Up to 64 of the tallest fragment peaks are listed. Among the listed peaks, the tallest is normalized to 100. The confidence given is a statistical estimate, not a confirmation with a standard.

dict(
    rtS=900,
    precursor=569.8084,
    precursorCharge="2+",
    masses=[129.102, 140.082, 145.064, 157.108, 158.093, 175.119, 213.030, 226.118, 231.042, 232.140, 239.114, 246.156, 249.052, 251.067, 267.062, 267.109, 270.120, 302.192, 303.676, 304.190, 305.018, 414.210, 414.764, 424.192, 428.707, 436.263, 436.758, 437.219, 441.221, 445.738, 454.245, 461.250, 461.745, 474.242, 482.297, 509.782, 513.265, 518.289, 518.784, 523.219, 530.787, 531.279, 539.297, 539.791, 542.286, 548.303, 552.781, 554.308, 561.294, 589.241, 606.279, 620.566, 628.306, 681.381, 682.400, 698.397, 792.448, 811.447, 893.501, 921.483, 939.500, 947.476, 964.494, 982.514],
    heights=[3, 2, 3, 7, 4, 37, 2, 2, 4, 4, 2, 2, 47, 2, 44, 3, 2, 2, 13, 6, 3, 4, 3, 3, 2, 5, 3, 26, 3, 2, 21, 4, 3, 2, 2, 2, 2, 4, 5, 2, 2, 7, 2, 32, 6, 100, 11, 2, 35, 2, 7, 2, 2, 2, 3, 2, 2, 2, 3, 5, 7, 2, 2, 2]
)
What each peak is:
  175.119 y(1)
  441.221 y(3)
  554.308 y(4)
  682.400 y(5)
  811.447 y(6)
  939.500 y(7)
  698.397 b(5)
  964.494 b(7)
  157.108 y(1)-H2O
  158.093 y(1)-NH3
  424.192 y(3)-NH3
  921.483 y(7)-H2O
  461.250 y(7)-H2O(2+)
  461.745 y(7)-NH3(2+)
  947.476 b(7)-NH3
  474.242 b(7)-NH3(2+)
  561.294 precursor-NH3(2+)
Best hit: (+43.01)-RQEKIHER, 0.60; or RQEK(+43.01)IHER, 0.05
These differ only in where the modification sits.
Observed mass: 1137.602 Da

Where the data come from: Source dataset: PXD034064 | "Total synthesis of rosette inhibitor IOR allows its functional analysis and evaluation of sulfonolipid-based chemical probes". Digestion protease: trypsin.